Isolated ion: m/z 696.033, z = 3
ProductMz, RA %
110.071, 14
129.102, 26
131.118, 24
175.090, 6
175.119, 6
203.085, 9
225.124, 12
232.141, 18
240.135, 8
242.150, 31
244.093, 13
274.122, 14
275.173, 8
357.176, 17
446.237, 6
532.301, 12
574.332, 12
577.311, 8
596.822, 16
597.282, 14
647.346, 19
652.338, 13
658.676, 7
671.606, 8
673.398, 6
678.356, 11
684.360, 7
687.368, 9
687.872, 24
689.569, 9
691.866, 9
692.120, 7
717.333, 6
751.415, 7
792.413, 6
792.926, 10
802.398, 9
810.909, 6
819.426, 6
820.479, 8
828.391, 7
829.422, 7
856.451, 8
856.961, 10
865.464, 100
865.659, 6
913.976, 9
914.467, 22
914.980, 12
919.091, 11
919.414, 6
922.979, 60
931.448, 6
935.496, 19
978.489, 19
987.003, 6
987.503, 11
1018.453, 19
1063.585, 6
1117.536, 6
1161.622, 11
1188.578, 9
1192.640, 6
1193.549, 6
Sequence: LQDPMLNEKDKKELEQK
P(correct): 0.90
Mods: none
Chemical formula: C89H152N24O31S
Monoisotopic mass: 2085.0776 Da
Cleavages seen: 5 of 16
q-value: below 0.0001
Protein match: Outer membrane chaperone Skp (OmpH) (Amuc_0405, B2UND1)
Species: Akkermansia muciniphila
Observed mass: 2085.077 Da
Annotation:
- y14++, 865.464
- y15++, 922.979
- b2, 242.150
- y1-H2O, 129.102
- y15-NH3++, 914.467
- y16-NH3++, 978.489
- b3, 357.176
- b2-NH3, 225.124
- y16++ M+1, 987.503
- y15-H2O++, 913.976
- y14+++, 577.311
- y2, 275.173
- y14-H2O++, 856.451
- y12++, 751.415
- y16++, 987.003
Probable second peptide in the scan: VTEKDFVKVDGR, charge 2, m/z 696.88; its peaks: y1 175.119, y2 232.141, y4 446.237, y5 574.332, y6 673.398, b7 819.426, y8 935.496, y9 1063.585, b10 1161.622, y10 1192.640

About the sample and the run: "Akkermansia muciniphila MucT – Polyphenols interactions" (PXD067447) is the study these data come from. The sample was sourced from Akkermansia muciniphila ATCC BAA-835. The sample: strain: MucT (ATCC BAA-835); material: cells; medium: basal medium; treatment: vehicle control; time: 12 h. Cleavage enzyme: trypsin. MS2 spectra: HCD, acquired on Orbitrap Exploris 480.